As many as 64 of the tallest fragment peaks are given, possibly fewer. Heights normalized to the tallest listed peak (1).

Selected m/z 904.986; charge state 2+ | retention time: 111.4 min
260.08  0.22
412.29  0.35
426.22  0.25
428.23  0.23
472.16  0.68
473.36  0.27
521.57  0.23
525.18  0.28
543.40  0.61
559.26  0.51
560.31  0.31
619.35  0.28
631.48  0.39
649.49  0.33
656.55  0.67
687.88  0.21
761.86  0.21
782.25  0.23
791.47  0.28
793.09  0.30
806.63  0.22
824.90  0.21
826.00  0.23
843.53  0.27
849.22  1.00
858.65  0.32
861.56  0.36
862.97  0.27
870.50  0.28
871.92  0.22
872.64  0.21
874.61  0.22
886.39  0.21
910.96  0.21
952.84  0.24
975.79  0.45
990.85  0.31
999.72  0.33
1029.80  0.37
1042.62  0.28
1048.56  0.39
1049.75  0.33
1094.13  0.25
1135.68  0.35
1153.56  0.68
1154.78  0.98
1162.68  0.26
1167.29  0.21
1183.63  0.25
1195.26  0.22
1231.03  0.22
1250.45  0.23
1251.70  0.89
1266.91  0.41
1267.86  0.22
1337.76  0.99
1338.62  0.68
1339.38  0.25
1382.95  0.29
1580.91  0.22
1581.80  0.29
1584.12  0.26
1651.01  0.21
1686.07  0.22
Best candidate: (ac)-AGGSLDLPVVDLASPDLK
Conf.: 90%
Formula: C80H133N19O28
Theoretical neutral mass: 1807.9567 Da
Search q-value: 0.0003
Order not shown by the fragments: A1-G3, S4-L5, P8-V10, D11-A13, P15-D16, L17-K18
Peak assignments:
m/z 260.08: y2
m/z 428.23: b5
m/z 472.16: y4
m/z 473.36: y4+i
m/z 525.18: b6-H2O
m/z 543.40: b6
m/z 559.26: y5
m/z 656.55: b7
m/z 791.47: y15²⁺
m/z 858.65: y8
m/z 1048.56: b11-H2O
m/z 1049.75: b11-H2O+i
m/z 1153.56: y11
m/z 1266.91: y12
m/z 1267.86: y12+i
m/z 1337.76: b14
m/z 1338.62: b14+i
m/z 1581.80: y15

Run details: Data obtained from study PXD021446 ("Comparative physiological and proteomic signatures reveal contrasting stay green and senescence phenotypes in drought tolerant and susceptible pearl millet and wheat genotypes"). Organisms in this study: Triticum aestivum and [Pennisetum] glaucum subsp. monodii. Sample conditions: extract: total protein, SDS-PAGE pre-fractionated, in-gel tryptic digest. Digestion: trypsin. Spectra were recorded on LTQ Orbitrap Elite using CID fragmentation. Fragment tolerance: 0.5 m/z.